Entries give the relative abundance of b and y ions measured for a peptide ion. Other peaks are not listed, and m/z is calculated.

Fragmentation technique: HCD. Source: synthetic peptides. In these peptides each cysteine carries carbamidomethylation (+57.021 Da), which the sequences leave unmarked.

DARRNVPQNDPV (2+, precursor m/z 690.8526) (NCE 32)
215.1390	6	y2
330.1660	1	y3
405.2225	1	b7²⁺
469.2518	1	b8²⁺
499.2736	1	b4
526.2732	18	b9²⁺
583.7867	100	b10²⁺
633.3391	9	y11²⁺
669.3203	3	y6
712.3849	1	b6
1038.5327	1	y9

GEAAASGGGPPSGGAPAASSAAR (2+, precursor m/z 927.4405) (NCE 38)
175.1190	23	y1
187.0713	27	b2
246.1561	8	y2
258.1085	52	b3
317.1932	9	y3
329.1456	22	b4
400.1827	4	b5
404.2252	14	y4
491.2572	23	y5
544.2361	1	b7
550.2782	18	y13²⁺
562.2944	14	y6
598.8046	88	y14²⁺
601.2576	1	b8
627.3153	2	y15²⁺
633.3315	6	y7
658.2791	3	b9
730.3842	100	y8
801.4213	16	y9
858.4428	23	y10
915.4643	45	y11
1002.4963	30	y12
1099.5491	64	y13
1196.6018	63	y14
1253.6233	27	y15
1310.6448	24	y16
1367.6663	37	y17
1454.6982	37	y18
1525.7354	11	y19
1596.7725	1	y20

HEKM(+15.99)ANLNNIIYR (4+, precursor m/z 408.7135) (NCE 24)
175.1190	11	y1
226.1368	2	y3²⁺
267.1088	2	b2
282.6788	1	y4²⁺
307.1418	1	b5²⁺
318.8203	1	b8³⁺
338.1823	51	y2
356.8346	1	b9³⁺
364.1632	2	b6²⁺
395.2037	1	b3
420.7053	4	b7²⁺
451.2664	100	y3
453.2638	3	y7²⁺
477.7267	16	b8²⁺
534.7482	79	b9²⁺
564.3504	3	y4
591.2902	3	b10²⁺
613.2762	1	b5
678.3933	1	y5
727.3192	1	b6
840.4033	1	b7
954.4462	1	b8
1068.4891	1	b9

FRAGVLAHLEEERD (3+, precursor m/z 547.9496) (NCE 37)
134.0448	32	y1
290.1459	7	y2
419.1885	20	y3
426.7456	18	b8²⁺
432.2354	6	b4
464.2120	22	y7²⁺
531.3038	19	b5
547.8089	8	b10²⁺
644.3879	27	b6
677.2737	56	y5
715.4250	100	b7
790.3577	70	y6
852.4839	10	b8
927.4166	7	y7

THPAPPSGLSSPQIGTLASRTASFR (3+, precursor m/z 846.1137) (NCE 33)
175.1190	17	y1
239.1139	89	b2
336.1666	12	b3
407.2037	15	b4
752.9152	14	y14²⁺
796.4312	10	y15²⁺
839.9472	9	y16²⁺
896.4892	6	y17²⁺
924.9999	16	y18²⁺
968.5160	12	y19²⁺
1017.0424	30	y20²⁺
1065.5687	97	y21²⁺
1101.0873	10	y22²⁺
1149.6136	100	y23²⁺
1504.8230	5	y14

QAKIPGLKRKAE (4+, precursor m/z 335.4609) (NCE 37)
148.0604	31	y1
328.1979	36	b3
372.7400	9	y6²⁺
401.2507	37	y7²⁺
449.7771	52	y8²⁺
503.2936	20	y4
631.3886	68	y5
744.4727	13	y6
801.4941	100	y7
898.5469	10	y8

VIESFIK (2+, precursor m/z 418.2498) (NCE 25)
147.1128	3	y1
213.1598	19	b2
260.1969	3	y2
342.2024	1	b3
368.7156	4	y6²⁺
407.2653	2	y3
494.2973	10	y4
576.3028	1	b5
623.3399	100	y5
736.4240	33	y6

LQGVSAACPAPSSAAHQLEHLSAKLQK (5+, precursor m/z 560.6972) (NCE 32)
147.1128	5	y1
242.1499	12	b2
275.1714	5	y2
299.1714	4	b3
337.7134	1	y6²⁺
388.2554	6	y3
394.2554	2	y7²⁺
398.2398	4	b4
462.7849	6	y8²⁺
477.9404	1	y12³⁺
501.6194	1	y13³⁺
516.3504	2	y4
527.3062	1	y9²⁺
554.3091	5	y15³⁺
556.3090	23	b6
583.3198	6	y16³⁺
583.8482	2	y10²⁺
587.3875	3	y5
615.6708	100	y17³⁺
627.3461	14	b7
639.3498	13	y18³⁺
647.8775	3	y11²⁺
671.7007	13	y19³⁺
674.4196	13	y6
709.3531	1	b21³⁺
716.4070	9	y12²⁺
725.0443	2	y20³⁺
751.9255	5	y13²⁺
787.3767	5	b8
787.5036	4	y7
830.9601	11	y15²⁺
842.4359	1	b25³⁺
874.4761	15	y16²⁺
923.0025	32	y17²⁺
958.5211	4	y18²⁺
1007.0474	1	y19²⁺
1053.6051	2	y9
1166.6892	2	y10
1294.7478	1	y11
1431.8066	1	y12

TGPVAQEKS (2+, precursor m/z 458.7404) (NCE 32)
106.0499	8	y1
159.0764	26	b2
234.1448	23	y2
256.1292	13	b3
355.1976	5	b4
363.1874	18	y3
379.7058	100	y7²⁺
408.2165	11	y8²⁺
426.2347	3	b5
491.2460	13	y4
554.2933	2	b6
562.2831	100	y5
661.3515	49	y6
758.4043	33	y7
815.4258	16	y8

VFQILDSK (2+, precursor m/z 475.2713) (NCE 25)
147.1128	3	y1
234.1448	23	y2
247.1441	44	b2
349.1718	11	y3
352.2029	9	y6²⁺
375.2027	21	b3
425.7371	19	y7²⁺
462.2558	20	y4
488.2867	5	b4
575.3399	43	y5
601.3708	2	b5
703.3985	100	y6
716.3978	2	b6
850.4669	35	y7